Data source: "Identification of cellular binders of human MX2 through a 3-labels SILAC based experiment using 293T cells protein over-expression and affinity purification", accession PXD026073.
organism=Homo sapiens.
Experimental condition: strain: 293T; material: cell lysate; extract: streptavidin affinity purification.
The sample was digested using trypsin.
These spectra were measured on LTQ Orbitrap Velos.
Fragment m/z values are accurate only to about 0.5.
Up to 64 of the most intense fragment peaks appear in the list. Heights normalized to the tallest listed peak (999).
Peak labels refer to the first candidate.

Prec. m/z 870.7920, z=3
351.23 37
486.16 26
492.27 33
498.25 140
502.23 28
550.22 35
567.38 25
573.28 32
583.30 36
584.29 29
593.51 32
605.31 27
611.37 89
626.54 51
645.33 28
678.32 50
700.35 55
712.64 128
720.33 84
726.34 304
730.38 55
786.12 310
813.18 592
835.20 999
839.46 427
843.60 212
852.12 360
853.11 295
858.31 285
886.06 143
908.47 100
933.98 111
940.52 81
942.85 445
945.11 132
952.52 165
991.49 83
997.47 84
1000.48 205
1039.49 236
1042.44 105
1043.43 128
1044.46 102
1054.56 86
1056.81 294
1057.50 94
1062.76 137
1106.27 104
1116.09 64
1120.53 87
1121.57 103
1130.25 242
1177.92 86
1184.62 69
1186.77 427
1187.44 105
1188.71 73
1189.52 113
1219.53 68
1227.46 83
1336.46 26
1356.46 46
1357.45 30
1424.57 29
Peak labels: y(3) at 351.23, y(4) at 498.25, y(5) at 611.37, y(6) at 726.34, y(7) at 839.46, y(8) at 952.52, y(9) at 1039.49, y(10) at 1186.77, y(22)++ at 1219.53, y(23)+++ at 852.12, b(5) at 486.16, b(6) at 583.30, b(14) at 1424.57, b(14)++ at 712.64, b(15)++ at 786.12, b(18)++ at 942.85, b(19)++ at 1000.48, b(20)++ at 1056.81, b(22)++ at 1187.44, b(13)-NH3 at 1336.46, b(19)-H2O++ at 991.49, b(21)-H2O++ at 1121.57, y(17)++ or b(18)-H2O++ at 933.98, y(19)-NH3++ or y(19)-H2O++ at 1054.56
Hits:
1. GDPESPR[Label:13C(6)]PPALDDAFSILDLFLGR[Label:13C(6)] 99%
Modifications: a heavy SILAC label on R7 and a heavy SILAC label on R24
Chemical formula: C105[13C]12H180N30O37
Calculated monoisotopic mass: 2609.3528 Da
Precursor error: +0.5 ppm
Matched intensity: 46%
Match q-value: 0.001
From protein: HCLS1-associated protein X-1 (HAX1, O00165)
Organism: Homo sapiens